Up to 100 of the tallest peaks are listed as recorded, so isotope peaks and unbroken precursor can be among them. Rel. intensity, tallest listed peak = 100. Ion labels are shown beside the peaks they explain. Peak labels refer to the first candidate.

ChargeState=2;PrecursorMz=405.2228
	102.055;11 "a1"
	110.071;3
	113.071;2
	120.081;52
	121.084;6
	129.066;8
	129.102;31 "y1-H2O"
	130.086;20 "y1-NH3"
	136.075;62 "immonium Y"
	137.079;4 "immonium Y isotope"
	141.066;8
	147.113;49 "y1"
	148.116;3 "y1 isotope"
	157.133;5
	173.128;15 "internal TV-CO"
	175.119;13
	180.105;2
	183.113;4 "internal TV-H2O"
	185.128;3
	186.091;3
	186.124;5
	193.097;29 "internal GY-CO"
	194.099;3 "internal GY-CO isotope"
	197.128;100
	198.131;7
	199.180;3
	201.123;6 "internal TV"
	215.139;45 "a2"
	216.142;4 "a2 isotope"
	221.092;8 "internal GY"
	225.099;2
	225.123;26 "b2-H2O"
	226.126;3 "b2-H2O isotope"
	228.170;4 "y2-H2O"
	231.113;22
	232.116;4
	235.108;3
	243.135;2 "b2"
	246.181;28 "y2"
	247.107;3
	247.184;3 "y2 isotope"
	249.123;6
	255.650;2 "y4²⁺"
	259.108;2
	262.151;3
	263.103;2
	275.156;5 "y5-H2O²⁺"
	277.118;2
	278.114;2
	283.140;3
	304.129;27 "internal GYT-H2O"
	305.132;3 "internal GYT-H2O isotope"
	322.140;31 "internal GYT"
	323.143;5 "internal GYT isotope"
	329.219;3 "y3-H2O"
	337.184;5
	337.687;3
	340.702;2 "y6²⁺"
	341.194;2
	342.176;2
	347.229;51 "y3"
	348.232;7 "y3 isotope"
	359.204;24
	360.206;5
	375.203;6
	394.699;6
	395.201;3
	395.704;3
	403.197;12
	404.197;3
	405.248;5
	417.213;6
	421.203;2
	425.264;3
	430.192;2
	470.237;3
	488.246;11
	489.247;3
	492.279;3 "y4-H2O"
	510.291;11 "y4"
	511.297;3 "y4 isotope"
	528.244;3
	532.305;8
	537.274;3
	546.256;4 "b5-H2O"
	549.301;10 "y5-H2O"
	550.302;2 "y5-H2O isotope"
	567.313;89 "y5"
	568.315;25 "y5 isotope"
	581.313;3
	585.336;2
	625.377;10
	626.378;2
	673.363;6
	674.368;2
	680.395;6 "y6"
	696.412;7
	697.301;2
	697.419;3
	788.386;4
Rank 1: ELGYTVK
ID confidence: 0.99
Modified residues: none
Chemical formula: C37H60N8O12
Intensity explained: 60%
Protein's organism: Homo sapiens
Observed mass: 808.431 Da
Order not fixed by the main ion series: none

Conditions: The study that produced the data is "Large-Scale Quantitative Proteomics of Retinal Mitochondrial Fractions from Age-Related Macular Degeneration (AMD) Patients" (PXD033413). Sample: Homo sapiens. Recorded for this sample: material: retinal pigment epithelium, organelle-enriched fraction; clinical group: early AMD (Minnesota Grading System stage 2). Proteins were proteolysed with trypsin. Mass spectrometer: Orbitrap Fusion Lumos.